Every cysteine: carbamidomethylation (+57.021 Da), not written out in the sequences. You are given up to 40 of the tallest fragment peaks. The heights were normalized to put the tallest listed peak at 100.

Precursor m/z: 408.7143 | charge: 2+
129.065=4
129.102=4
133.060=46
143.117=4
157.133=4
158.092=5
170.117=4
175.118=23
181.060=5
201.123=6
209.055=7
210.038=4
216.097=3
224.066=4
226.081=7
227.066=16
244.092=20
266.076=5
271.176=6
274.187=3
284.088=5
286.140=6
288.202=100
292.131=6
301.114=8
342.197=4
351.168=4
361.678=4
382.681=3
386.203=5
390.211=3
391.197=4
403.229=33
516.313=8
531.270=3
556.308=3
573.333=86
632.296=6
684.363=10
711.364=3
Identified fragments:
m/z 175.118: y1
m/z 274.187: y2
m/z 403.229: y3
m/z 516.313: y4
m/z 573.333: y5
m/z 244.092: b2
m/z 301.114: b3
m/z 158.092: y1-NH3
m/z 386.203: y3-NH3
m/z 556.308: y5-NH3
m/z 684.363: y6-H2O
m/z 226.081: b2-H2O
m/z 227.066: b2-NH3
m/z 284.088: b3-NH3
m/z 216.097: a2
Call: NEGIEVR
Estimated confidence: 0.99
Modified residues: none
Chemical formula: C33H57N11O13
Monoisotopic mass: 815.4137 Da
Precursor error: +0.4 ppm
Intensity explained: 48%
Bond coverage: 5 of 6
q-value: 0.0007
Source protein: NAD kinase 2, mitochondrial (NADK2, Q4G0N4)
Residues: 131-137
Species: Homo sapiens
Neutral mass: 815.414 Da
Order taken from the database: N1-E2

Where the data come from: The sample is from Homo sapiens. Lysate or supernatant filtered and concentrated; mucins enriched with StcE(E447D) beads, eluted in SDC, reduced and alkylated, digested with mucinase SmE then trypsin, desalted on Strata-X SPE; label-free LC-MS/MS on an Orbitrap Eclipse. The protease used was trypsin. These are HCD spectra acquired on Orbitrap Eclipse.